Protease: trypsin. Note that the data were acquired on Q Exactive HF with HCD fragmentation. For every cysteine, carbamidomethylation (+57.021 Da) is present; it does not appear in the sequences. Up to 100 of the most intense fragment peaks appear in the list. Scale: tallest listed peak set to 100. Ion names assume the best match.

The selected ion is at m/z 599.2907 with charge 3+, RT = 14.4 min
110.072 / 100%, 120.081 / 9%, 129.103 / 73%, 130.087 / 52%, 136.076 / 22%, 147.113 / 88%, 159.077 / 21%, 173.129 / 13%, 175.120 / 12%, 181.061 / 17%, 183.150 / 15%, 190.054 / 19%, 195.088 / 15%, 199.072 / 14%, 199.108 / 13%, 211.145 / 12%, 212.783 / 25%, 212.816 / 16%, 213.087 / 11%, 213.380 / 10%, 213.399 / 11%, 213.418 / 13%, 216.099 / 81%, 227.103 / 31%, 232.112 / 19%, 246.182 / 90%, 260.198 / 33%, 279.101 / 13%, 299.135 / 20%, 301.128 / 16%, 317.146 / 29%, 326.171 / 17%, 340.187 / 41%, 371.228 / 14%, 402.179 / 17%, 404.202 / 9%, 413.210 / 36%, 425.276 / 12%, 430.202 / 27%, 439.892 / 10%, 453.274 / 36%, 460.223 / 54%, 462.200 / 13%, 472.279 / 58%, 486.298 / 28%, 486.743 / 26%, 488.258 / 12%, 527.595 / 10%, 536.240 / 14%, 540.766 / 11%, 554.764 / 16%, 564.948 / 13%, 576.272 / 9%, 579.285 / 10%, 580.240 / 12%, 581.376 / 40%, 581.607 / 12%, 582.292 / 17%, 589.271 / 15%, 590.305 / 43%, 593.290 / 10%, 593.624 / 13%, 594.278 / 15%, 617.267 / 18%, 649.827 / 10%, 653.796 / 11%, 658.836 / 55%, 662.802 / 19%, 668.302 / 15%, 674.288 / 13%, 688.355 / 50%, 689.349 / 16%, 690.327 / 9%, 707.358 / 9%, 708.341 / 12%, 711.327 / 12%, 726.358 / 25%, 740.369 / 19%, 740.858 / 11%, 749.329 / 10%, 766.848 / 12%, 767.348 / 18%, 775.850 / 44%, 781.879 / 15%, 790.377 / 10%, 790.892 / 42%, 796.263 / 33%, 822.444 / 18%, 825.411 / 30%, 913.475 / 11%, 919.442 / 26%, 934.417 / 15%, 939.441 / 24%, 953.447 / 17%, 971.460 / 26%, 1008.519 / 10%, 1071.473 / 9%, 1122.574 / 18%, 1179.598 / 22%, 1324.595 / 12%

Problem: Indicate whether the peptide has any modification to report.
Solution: No modification to report.

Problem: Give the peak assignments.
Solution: 110.072 (Imm-H), 129.103 (y1-18), 130.087 (y1-17), 136.076 (Imm-Y), 147.113 (y1), 195.088 (int. HG), 199.072 (b2-17), 199.108 (int. EP-28), 216.099 (b2), 227.103 (int. EP), 246.182 (y2), 299.135 (b3-18), 301.128 (int. YH), 317.146 (b3), 326.171 (int. PEV), 402.179 (int. TYH), 404.202 (y7-18^2+), 413.210 (y7^2+), 462.200 (b4-18), 472.279 (y4), 527.595 (y14^3+), 554.764 (b10^2+), 589.271 (b11-18^2+), 590.305 (y11^2+), 593.290 (precursor-18^3+), 593.624 (precursor-17^3+), 617.267 (b5), 649.827 (y12-18^2+), 653.796 (b12-18^2+), 658.836 (y12^2+), 662.802 (b12^2+), 674.288 (b6), 688.355 (y6), 711.327 (b13^2+), 740.369 (y13^2+), 766.848 (b14-18^2+), 767.348 (b14-18^2+ iso1), 775.850 (b14^2+), 781.879 (y14-18^2+), 790.892 (y14^2+), 825.411 (y7), 953.447 (b9-18), 971.460 (b9), 1122.574 (y10), 1179.598 (y11), 1324.595 (b12)

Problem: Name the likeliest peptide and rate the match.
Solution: SQTYHGPSIHSEPEVK, confident, 99%